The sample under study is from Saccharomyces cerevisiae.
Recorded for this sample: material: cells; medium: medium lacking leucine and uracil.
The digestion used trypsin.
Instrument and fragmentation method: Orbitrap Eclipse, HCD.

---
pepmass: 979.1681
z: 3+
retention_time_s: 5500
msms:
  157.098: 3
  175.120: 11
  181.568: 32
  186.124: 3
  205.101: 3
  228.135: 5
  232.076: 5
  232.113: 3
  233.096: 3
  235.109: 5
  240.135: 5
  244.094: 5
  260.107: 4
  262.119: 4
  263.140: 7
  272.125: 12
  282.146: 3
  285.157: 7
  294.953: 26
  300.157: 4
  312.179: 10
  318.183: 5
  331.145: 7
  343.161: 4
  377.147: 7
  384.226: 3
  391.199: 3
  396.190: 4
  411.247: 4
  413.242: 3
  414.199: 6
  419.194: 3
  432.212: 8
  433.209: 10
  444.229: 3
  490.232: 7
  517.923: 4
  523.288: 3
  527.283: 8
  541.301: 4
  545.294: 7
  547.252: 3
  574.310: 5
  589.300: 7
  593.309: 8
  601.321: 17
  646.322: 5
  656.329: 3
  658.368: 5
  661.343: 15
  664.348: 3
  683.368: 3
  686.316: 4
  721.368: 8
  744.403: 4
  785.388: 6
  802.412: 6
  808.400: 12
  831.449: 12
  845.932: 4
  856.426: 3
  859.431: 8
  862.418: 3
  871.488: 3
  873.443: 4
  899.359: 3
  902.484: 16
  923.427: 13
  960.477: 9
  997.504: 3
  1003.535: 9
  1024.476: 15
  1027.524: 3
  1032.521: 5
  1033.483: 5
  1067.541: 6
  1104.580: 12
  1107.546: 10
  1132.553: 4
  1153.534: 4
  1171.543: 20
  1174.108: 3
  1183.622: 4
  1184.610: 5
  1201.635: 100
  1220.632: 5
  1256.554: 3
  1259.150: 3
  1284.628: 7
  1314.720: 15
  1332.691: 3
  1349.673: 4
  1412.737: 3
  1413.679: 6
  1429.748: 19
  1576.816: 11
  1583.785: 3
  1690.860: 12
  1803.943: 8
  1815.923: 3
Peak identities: 157.10 is b2; 175.12 is y1; 228.14 is int(LN); 232.08 is int(AC[Carbamidomethyl]); 232.11 is int(C[Carbamidomethyl]V-CO); 260.11 is int(C[Carbamidomethyl]V); 262.12 is int(NF); 263.14 is int(YV); 272.13 is b3; 282.15 is int(PTT-H2O); 285.16 is int(K[Acetyl]N); 300.16 is int(PTT); 312.18 is y2; 318.18 is int(FK[Acetyl]); 331.15 is int(VAC[Carbamidomethyl]); 377.15 is int(NFD); 384.23 is int(K[Acetyl]NV); 391.20 is a4; 411.25 is y3; 413.24 is int(LPTT); 419.19 is b4; 433.21 is int(DFK[Acetyl]); 444.23 is int(AC[Carbamidomethyl]VL); 490.23 is int(LNFD); 541.30 is int(PTTAK[Acetyl]); 547.25 is int(DFK[Acetyl]N); 574.31 is y4; 589.30 is b5; 601.32 is y10(2+); 661.34 is y5; 686.32 is b6-NH3; 785.39 is b7-NH3; 802.41 is b7; 831.45 is y6; 845.93 is y14(2+); 856.43 is b8-NH3; 873.44 is b8; 902.48 is y7; 1003.54 is y8; 1033.48 is b9; 1067.54 is y18(2+); 1104.58 is y9; 1132.55 is b10; 1174.11 is y20(2+); 1183.62 is y10-H2O; 1184.61 is y10-NH3; 1201.64 is y10; 1259.15 is y21(2+); 1314.72 is y11; 1332.69 is y22(2+); 1429.75 is y12; 1576.82 is y13; 1690.86 is y14; 1803.94 is y15
Peptide candidates:
1) GVDFK[Acetyl]NVAC[Carbamidomethyl]VLNFDLPTTAK[Acetyl]SYVHR	good, 90%
Chemical formula: C132H203N35O39S
Error: +4.3 ppm
Explained intensity: 60%
Bond coverage: 22 of 24
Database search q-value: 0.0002
Protein: ATP-dependent RNA helicase DBP9 (DBP9, Q06218)
Protein positions: 386-410
Organism: Saccharomyces cerevisiae
Observed mass: 2934.482 Da
Order not fixed by the main ion series: G1-V2, N6-V7